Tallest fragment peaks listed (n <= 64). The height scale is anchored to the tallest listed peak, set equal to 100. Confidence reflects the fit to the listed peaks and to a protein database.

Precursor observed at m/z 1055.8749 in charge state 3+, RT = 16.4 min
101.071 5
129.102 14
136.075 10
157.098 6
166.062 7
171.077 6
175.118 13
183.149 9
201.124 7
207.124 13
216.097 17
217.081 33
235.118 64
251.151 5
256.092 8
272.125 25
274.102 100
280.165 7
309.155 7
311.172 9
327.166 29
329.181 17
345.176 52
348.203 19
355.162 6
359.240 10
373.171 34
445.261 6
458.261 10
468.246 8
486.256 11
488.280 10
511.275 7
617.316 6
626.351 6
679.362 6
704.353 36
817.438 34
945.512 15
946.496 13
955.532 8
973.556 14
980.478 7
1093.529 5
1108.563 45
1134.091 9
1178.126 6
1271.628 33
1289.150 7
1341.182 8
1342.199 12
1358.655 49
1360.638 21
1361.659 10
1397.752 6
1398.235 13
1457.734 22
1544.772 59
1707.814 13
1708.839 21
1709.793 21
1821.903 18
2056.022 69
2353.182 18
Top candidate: TDGVLSQLSPLPHLYSVSYYQLSEELAR
Est. probability: 99%
Could also be: nothing close
Monoisotopic mass: 3164.6030 Da
Precursor mass error: -0.0 ppm
Cleavages seen: 17 of 27
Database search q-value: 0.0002
Observed mass: 3164.603 Da
Matched peaks:
101.071	imm Q
129.102	int. GV-CO
136.075	imm Y
157.098	int. GV
175.118	y1+
201.124	int. LS
207.124	int. PH-CO
216.097	int. SQ
217.081	b2+
235.118	int. PH
251.151	int. HL
256.092	b3-H2O+
272.125	int. DGV
274.102	b3+
311.172	int. LSQ-H2O
329.181	int. LSQ
345.176	a4+
348.203	int. LPH
355.162	b4-H2O+
359.240	y3+
373.171	b4+
458.261	a5+
468.246	b5-H2O+
486.256	b5+
488.280	y4+
617.316	y5+
704.353	y6+
817.438	y7+
945.512	y8+
1108.563	y9+
1271.628	y10+
1358.655	y11+
1457.734	y12+
1544.772	y13+
1707.814	y14+

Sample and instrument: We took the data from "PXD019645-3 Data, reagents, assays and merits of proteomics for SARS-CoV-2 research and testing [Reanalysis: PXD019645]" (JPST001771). Sample conditions: material: cells. Proteins were subjected to digestion with trypsin. The instrument was Orbitrap Fusion Lumos.